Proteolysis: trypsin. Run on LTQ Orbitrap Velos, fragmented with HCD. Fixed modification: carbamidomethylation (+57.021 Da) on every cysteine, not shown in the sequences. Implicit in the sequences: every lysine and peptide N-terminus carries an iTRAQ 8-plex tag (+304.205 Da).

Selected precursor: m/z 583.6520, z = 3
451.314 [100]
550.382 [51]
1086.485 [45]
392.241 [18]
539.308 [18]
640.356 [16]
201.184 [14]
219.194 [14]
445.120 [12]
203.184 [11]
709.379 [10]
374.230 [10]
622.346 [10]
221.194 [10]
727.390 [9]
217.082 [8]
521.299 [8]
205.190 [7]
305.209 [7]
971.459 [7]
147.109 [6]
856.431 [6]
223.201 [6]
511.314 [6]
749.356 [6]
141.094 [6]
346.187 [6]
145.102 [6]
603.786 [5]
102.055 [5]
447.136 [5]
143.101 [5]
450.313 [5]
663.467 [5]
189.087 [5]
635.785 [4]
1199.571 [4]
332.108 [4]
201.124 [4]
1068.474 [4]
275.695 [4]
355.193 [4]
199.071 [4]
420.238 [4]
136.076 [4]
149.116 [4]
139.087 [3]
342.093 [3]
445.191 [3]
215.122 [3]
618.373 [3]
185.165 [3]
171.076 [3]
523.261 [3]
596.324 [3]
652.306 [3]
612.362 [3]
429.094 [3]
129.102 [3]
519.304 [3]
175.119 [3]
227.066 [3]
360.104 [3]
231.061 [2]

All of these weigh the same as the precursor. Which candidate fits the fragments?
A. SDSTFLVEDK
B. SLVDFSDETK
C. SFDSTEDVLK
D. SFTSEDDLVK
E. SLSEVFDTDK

SFTSEDDLVK, choice D. The b and y ion matches total 2 for A, 2 for B, 6 for C, 12 for D and 2 for E.

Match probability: 0.99
Peak assignments: {"102.055": "imm(E)", "171.076": "int TS-H2O", "189.087": "int TS", "199.071": "int SE-H2O", "217.082": "int SE", "231.061": "int DD", "275.695": "y2(2+)", "305.209": "cleaved tag", "332.108": "int SED", "342.093": "int EDD-H2O", "360.104": "int EDD", "392.241": "b1", "447.136": "int SEDD", "451.314": "y1", "511.314": "a2", "521.299": "b2-H2O", "539.308": "b2", "550.382": "y2", "612.362": "a3", "622.346": "b3-H2O", "640.356": "b3", "663.467": "y3", "709.379": "b4-H2O", "727.390": "b4", "856.431": "b5", "971.459": "b6", "1068.474": "b7-H2O", "1086.485": "b7", "1199.571": "b8"}